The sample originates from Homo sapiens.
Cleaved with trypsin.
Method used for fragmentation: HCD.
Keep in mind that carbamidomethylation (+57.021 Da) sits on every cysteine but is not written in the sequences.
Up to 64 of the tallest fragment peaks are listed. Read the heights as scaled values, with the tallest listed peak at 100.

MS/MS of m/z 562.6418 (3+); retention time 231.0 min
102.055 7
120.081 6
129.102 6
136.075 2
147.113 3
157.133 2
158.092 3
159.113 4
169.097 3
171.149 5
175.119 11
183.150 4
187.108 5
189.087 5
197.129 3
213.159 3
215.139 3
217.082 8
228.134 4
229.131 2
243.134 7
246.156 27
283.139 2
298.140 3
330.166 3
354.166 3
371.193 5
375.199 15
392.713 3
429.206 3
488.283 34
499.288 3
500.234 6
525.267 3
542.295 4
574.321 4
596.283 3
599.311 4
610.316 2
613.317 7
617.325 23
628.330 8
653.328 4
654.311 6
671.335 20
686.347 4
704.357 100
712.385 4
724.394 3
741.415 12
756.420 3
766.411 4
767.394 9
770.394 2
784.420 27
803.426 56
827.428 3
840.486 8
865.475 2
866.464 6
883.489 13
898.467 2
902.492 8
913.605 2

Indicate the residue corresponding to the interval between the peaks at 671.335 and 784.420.
The interval measures 113.085 and matches leucine or isoleucine (L/I), residue mass 113.084.

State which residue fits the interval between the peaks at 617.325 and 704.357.
Delta = 87.032; match: serine (S) (residue mass 87.032).

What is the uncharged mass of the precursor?
Taking the proton mass 1.00728 off the m/z and then multiplying by 3 gives 1684.904 Da.

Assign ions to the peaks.
mz,ion
102.055,immonium E
158.092,y1-NH3+
159.113,int VS-CO
169.097,int VS-H2O
175.119,y1+
187.108,int VS
189.087,int SE-CO
213.159,int LV
215.139,int EL-CO
217.082,int SE
229.131,y2-NH3+
243.134,int EL
246.156,y2+
283.139,b2-NH3+
330.166,int SEL
371.193,int QEL
375.199,y3+
392.713,b6++
429.206,b3+
488.283,y4+
499.288,y9-H2O++
500.234,int QELE
525.267,b4-NH3+
542.295,b4+
599.311,y5-H2O+
617.325,y5+
653.328,b5-H2O+
654.311,b5-NH3+
671.335,b5+
686.347,y6-H2O+
704.357,y6+
756.420,a6+
766.411,b6-H2O+
767.394,b6-NH3+
784.420,b6+
803.426,y7+
865.475,b7-H2O+
866.464,b7-NH3+
883.489,b7+
902.492,y8+

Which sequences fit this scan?
[Carbamyl]-KQELELVVSELEAR (prob. 99%)

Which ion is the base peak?
The ion observed at m/z 704.357 is y6+. It represents the last 6 residues (SELEAR), charge 1+.

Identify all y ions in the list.
y1, y2, y3, y4, y5, y6, y7 and y8.

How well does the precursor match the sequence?
Calculated m/z: 562.6405; error: +2.4 ppm.